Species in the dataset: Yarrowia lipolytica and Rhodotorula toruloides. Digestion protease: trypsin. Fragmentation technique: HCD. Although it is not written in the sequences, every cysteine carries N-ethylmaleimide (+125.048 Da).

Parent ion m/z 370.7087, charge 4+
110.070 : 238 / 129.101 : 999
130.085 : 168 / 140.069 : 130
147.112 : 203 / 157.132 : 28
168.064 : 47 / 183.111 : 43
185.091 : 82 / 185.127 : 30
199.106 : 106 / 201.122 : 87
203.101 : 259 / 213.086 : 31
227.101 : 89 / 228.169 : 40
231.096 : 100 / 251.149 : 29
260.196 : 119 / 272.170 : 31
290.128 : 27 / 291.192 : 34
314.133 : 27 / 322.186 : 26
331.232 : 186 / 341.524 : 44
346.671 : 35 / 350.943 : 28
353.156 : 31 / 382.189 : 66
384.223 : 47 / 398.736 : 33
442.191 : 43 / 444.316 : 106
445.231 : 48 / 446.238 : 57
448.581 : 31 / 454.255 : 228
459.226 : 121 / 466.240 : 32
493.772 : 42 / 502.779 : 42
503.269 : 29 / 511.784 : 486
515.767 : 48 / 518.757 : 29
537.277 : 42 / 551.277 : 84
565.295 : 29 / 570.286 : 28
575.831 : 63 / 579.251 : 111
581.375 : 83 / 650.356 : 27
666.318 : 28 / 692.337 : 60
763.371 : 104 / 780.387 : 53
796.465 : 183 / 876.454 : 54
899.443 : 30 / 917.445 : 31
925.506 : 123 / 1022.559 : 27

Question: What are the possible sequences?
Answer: TEVKPESQHIALK
Reliability: high

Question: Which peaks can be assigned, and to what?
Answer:
* 110.070 = H immonium
* 129.101 = y1-H2O
* 130.085 = y1-NH3
* 147.112 = y1
* 157.132 = internal IA-CO
* 185.127 = internal IA
* 199.106 = internal PE-CO
* 203.101 = a2
* 213.086 = b2-H2O
* 227.101 = internal PE
* 228.169 = internal VK
* 231.096 = b2
* 251.149 = internal HI
* 260.196 = y2
* 291.192 = y5^2
* 314.133 = internal PES
* 322.186 = internal HIA
* 331.232 = y3
* 341.524 = y9^3
* 353.156 = internal SQH
* 384.223 = y10^3
* 398.736 = y7^2
* 442.191 = internal PESQ
* 444.316 = y4
* 454.255 = y8-H2O^2
* 466.240 = internal SQHI
* 502.779 = y9-H2O^2
* 503.269 = y9-NH3^2
* 511.784 = y9^2
* 518.757 = b9^2
* 575.831 = y10^2
* 579.251 = internal PESQH
* 581.375 = y5
* 692.337 = internal PESQHI
* 796.465 = y7
* 899.443 = b8
* 925.506 = y8
* 1022.559 = y9

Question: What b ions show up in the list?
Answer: b2, b8 and b9.

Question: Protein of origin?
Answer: RHTO0S01e06172g1_1 (RHTO0S_01e06172g, A0A061ADX9, Rhodotorula toruloides), residues 9 to 21; number of other genes with the same peptide: 2.

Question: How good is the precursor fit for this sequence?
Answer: That is an error of -2.4 ppm, since the calculated m/z is 370.7096.